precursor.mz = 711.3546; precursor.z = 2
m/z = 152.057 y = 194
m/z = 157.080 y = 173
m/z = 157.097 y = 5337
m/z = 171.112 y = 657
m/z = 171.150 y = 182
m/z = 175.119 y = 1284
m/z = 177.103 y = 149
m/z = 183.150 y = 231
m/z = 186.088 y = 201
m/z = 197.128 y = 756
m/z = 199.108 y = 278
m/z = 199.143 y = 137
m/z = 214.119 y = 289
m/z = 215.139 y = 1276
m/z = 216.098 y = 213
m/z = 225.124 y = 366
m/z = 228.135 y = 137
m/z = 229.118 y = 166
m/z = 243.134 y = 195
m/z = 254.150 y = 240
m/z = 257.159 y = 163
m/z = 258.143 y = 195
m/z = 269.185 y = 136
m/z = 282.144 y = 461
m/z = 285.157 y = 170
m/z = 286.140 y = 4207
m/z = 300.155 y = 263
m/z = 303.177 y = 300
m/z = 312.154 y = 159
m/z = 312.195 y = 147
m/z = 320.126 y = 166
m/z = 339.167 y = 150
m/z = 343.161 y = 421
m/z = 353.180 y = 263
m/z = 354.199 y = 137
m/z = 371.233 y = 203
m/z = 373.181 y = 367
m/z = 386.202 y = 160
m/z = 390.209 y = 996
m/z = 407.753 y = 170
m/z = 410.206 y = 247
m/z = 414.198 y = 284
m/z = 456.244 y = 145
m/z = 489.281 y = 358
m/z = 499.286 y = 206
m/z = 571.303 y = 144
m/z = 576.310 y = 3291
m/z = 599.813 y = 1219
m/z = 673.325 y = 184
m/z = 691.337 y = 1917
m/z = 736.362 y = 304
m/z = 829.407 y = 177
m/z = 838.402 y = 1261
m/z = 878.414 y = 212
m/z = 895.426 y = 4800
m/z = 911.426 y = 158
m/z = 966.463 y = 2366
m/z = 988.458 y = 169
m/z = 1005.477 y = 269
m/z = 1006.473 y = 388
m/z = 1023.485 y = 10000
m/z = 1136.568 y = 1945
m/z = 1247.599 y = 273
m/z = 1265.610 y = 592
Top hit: GVEIGAGFDSVSQR, probability 0.99
PTMs: none
Molecular formula: C60H96N18O22
Precursor error: -0.0 ppm
Cleavages seen: 12 of 13
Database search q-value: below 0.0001
From protein: Chorismate synthase (aroC, Q1LPA2)
Order not shown by the fragments: G1-V2
Explained peaks:
175.119,y1
303.177,y2
390.209,y3
489.281,y4
576.310,y5
691.337,y6
838.402,y7
895.426,y8
966.463,y9
1023.485,y10
1136.568,y11
1265.610,y12
157.097,b2
286.140,b3
456.244,b5
1247.599,b13
373.181,y3-NH3
673.325,y6-H2O
1005.477,y10-H2O
258.143,a3
171.112,internal-IG
186.088,internal-GAG
215.139,internal-EI-CO
216.098,internal-SQ
225.124,internal-EI-H2O
229.118,internal-VE
243.134,internal-EI
282.144,internal-EIG-H2O
300.155,internal-EIG
320.126,internal-GFD

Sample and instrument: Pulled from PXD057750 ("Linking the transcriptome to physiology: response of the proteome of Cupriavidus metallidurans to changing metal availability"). The sample analysed here came from Cupriavidus metallidurans CH34. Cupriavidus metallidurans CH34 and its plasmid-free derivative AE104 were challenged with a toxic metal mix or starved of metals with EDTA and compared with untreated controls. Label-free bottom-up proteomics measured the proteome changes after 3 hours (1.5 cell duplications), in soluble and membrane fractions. Sample conditions: medium: Tris-buffered mineral salt medium with sodium gluconate. The digestion used trypsin. Mass spectrometer Orbitrap Exploris 480, fragmentation HCD.